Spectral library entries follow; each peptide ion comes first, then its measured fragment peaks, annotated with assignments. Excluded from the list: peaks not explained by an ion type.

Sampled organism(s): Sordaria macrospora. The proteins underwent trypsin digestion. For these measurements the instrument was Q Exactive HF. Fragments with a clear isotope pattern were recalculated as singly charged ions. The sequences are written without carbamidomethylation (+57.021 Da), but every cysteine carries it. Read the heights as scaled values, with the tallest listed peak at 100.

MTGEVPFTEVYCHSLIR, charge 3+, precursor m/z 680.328
mz[159.077]=7 int. TG
mz[175.119]=13 y1
mz[183.113]=3 int. SL-H2O
mz[187.072]=9 int. GE
mz[197.129]=3 int. VP
mz[201.124]=4 int. SL
mz[205.101]=18 a2
mz[215.086]=3 b2-H2O
mz[217.134]=18 int. PF-CO
mz[229.119]=6 int. EV
mz[233.096]=13 b2
mz[245.129]=11 int. PF
mz[272.109]=6 b3-H2O
mz[286.140]=8 int. GEV
mz[288.119]=24 int. TGE
mz[288.202]=4 y2
mz[328.167]=4 int. PFT-H2O
mz[346.178]=8 int. PFT
mz[387.188]=6 int. TGEV
mz[391.165]=4 a4
mz[419.159]=10 b4
mz[475.219]=14 int. PFTE
mz[488.320]=10 y4
mz[574.286]=8 int. PFTEV
mz[625.380]=11 y5
mz[630.313]=3 y10-H2O²⁺
mz[785.407]=19 y6
mz[948.475]=45 y7
mz[1047.542]=23 y8
mz[1176.588]=15 y9
mz[1277.633]=41 y10
mz[1406.686]=4 y11-H2O
mz[1424.701]=19 y11
mz[1503.744]=17 y12-H2O
mz[1521.756]=100 y12
mz[1620.828]=6 y13
Match probability: 0.99

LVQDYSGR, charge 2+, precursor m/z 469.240
mz[72.082]=38 V immonium
mz[84.045]=16 Q-NH3 immonium
mz[86.097]=100 L/I immonium
mz[101.072]=19 Q immonium
mz[136.076]=41 Y immonium
mz[158.093]=5 y1-NH3
mz[175.119]=15 y1
mz[185.165]=77 a2
mz[213.160]=14 b2
mz[232.141]=7 y2
mz[244.093]=4 int. QD
mz[319.173]=13 y3
mz[482.237]=30 y4
mz[597.264]=19 y5
mz[707.311]=33 y6-H2O
mz[708.299]=13 y6-NH3
mz[725.322]=40 y6
mz[824.390]=6 y7
Match probability: 0.99

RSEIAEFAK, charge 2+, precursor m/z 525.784
mz[84.045]=2 E-H2O immonium
mz[84.081]=15 K-NH3 immonium
mz[86.097]=8 L/I immonium
mz[102.056]=5 E immonium
mz[120.081]=33 F immonium
mz[129.103]=26 y1-H2O
mz[130.087]=19 y1-NH3
mz[147.113]=33 y1
mz[200.140]=3 y2-H2O
mz[201.088]=2 int. AE
mz[201.124]=2 y2-NH3
mz[218.151]=18 y2
mz[279.156]=2 b5²⁺
mz[343.677]=1 b6²⁺
mz[365.219]=9 y3
mz[373.184]=3 b3
mz[486.266]=4 b4
mz[517.275]=5 precursor-NH3²⁺
mz[529.312]=1 a5
mz[557.307]=9 b5
mz[658.353]=7 a6
mz[669.325]=3 b6-NH3
mz[686.348]=48 b6
mz[805.422]=10 a7
mz[833.421]=20 b7
mz[876.462]=16 a8
mz[904.458]=17 b8
mz[1050.560]=100 precursor
Match probability: 0.99

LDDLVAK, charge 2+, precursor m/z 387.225
mz[72.082]=25 V immonium
mz[84.081]=10 K-NH3 immonium
mz[86.097]=100 L/I immonium
mz[129.103]=23 y1-H2O
mz[130.087]=12 y1-NH3
mz[147.113]=25 y1
mz[200.139]=8 y2-H2O
mz[201.123]=14 a2
mz[218.151]=35 y2
mz[229.120]=5 b2
mz[317.219]=6 y3
mz[328.187]=2 int. DLV
mz[344.150]=19 b3
mz[660.358]=17 y6
Match probability: 0.99

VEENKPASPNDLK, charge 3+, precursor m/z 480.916
mz[102.056]=12 E immonium
mz[129.103]=82 y1-H2O
mz[130.087]=15 y1-NH3
mz[141.102]=5 int. PA-CO
mz[147.113]=24 y1
mz[169.097]=5 int. PA
mz[201.124]=53 a2
mz[212.103]=5 int. PN
mz[229.119]=23 b2
mz[241.080]=5 int. EE-H2O
mz[242.186]=4 y2-H2O
mz[243.146]=12 int. NK
mz[256.130]=7 int. PAS
mz[259.093]=5 int. EE
mz[260.197]=34 y2
mz[327.130]=16 int. PND
mz[375.223]=4 y3
mz[414.163]=4 int. SPND
mz[440.213]=4 int. PNDL
mz[582.252]=14 int. PASPND
mz[586.321]=29 y5
mz[606.813]=4 y11²⁺
mz[662.333]=7 y12-H2O²⁺
mz[673.352]=17 y6
mz[744.388]=9 y7
mz[823.439]=5 y8-H2O
mz[824.417]=4 y8-NH3
mz[841.443]=100 y8
mz[969.537]=6 y9
mz[1194.613]=15 y11-H2O
mz[1324.648]=8 y12-NH3
mz[1341.669]=21 y12
Match probability: 0.99

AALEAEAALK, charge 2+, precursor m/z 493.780
mz[84.045]=5 E-H2O immonium
mz[84.082]=8 K-NH3 immonium
mz[86.097]=100 L/I immonium
mz[102.056]=5 E immonium
mz[115.087]=21 a2
mz[129.103]=12 y1-H2O
mz[130.087]=6 y1-NH3
mz[143.082]=18 b2
mz[147.113]=12 y1
mz[256.166]=7 b3
mz[260.197]=9 y2
mz[272.124]=7 int. AEA
mz[314.171]=4 int. ALE
mz[331.234]=7 y3
mz[343.162]=6 int. AEAA
mz[385.209]=4 b4
mz[402.273]=7 y4
mz[531.314]=5 y5
mz[602.353]=31 y6
mz[713.385]=7 y7-H2O
mz[731.396]=27 y7
mz[844.478]=11 y8
Match probability: 0.99